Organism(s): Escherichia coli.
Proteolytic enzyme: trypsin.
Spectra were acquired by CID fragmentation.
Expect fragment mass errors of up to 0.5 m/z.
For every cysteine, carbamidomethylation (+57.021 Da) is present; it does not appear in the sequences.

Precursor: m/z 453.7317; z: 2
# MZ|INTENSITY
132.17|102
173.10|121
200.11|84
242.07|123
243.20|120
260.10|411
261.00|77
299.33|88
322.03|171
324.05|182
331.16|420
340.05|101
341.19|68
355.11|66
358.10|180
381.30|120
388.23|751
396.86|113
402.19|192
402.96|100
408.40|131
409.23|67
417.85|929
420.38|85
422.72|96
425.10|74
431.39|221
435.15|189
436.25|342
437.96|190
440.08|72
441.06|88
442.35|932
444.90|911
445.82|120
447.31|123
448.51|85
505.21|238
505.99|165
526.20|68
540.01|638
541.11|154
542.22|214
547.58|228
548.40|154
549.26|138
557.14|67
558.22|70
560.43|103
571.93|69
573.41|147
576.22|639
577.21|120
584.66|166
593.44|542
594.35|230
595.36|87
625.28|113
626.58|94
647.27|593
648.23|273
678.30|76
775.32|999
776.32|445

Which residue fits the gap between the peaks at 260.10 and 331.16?
Spacing 71.06 -> alanine (A), residue mass 71.04.

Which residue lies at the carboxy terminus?
L/I, leucine or isoleucine.

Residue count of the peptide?
Peptide length = 8 residues.

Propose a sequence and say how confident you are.
VEEFAAQL
How sure: firm, 99%

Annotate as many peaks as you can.
132.17  y1
242.07  y2-H2O
260.10  y2
331.16  y3
340.05  b3-H2O
358.10  b3
402.19  y4
444.90  prec-H2O^2+
505.21  b4
549.26  y5
558.22  b5-H2O
576.22  b5
577.21  b5 M+1
647.27  b6
648.23  b6 M+1
678.30  y6
775.32  b7
776.32  b7 M+1